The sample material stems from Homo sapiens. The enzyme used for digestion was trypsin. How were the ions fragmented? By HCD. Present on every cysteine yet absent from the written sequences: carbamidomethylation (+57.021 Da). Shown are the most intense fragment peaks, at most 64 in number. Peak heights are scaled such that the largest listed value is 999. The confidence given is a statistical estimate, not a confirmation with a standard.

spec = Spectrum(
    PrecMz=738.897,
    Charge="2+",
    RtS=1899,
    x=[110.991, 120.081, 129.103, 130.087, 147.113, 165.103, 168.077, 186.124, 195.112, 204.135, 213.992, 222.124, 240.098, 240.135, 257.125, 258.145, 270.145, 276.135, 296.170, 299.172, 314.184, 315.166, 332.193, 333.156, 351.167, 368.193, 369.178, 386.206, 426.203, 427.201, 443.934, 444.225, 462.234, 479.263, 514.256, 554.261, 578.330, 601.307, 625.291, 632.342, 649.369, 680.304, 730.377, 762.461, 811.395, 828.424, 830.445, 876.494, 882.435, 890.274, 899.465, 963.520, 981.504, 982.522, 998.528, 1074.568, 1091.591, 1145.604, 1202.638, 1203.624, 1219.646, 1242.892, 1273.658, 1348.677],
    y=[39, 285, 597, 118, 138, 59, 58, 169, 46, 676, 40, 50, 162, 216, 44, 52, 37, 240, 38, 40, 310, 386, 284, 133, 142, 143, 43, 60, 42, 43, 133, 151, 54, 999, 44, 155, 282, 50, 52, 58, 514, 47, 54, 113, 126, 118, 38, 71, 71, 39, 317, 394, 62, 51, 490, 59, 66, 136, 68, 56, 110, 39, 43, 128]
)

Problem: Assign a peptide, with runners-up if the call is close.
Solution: KEQQSNIAVFQGK
Probability: 99%

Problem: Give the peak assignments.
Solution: Imm-F 120.081, y1-H2O+ 129.103, y1-NH3+ 130.087, y1+ 147.113, y2-H2O+ 186.124, y2+ 204.135, b2-H2O+ 240.135, internal QQ 257.125, b2+ 258.145, internal FQ 276.135, internal NIA 299.172, y3-H2O+ 314.184, y3-NH3+ 315.166, y3+ 332.193, internal FQG 333.156, b3-H2O+ 368.193, b3-NH3+ 369.178, b3+ 386.206, y4-NH3+ 462.234, y4+ 479.263, y5+ 578.330, y6-NH3+ 632.342, y6+ 649.369, precursor-NH3++ 730.377, y7+ 762.461, b7-NH3+ 811.395, b7+ 828.424, y8+ 876.494, b8-NH3+ 882.435, b8+ 899.465, y9+ 963.520, b9-NH3+ 981.504, b9+ 998.528, y10-NH3+ 1074.568, y10+ 1091.591, b10+ 1145.604, y11+ 1219.646, b11+ 1273.658, y12+ 1348.677

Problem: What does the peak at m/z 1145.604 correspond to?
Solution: Peak m/z 1145.604 -> b10+: the first 10 residues (KEQQSNIAVF), charge 1+.

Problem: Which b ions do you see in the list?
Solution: b2, b3, b7, b8, b9, b10 and b11.

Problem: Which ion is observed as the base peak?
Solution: m/z: 479.263 | Ion: y4+ | Description: the last 4 residues (FQGK), charge 1+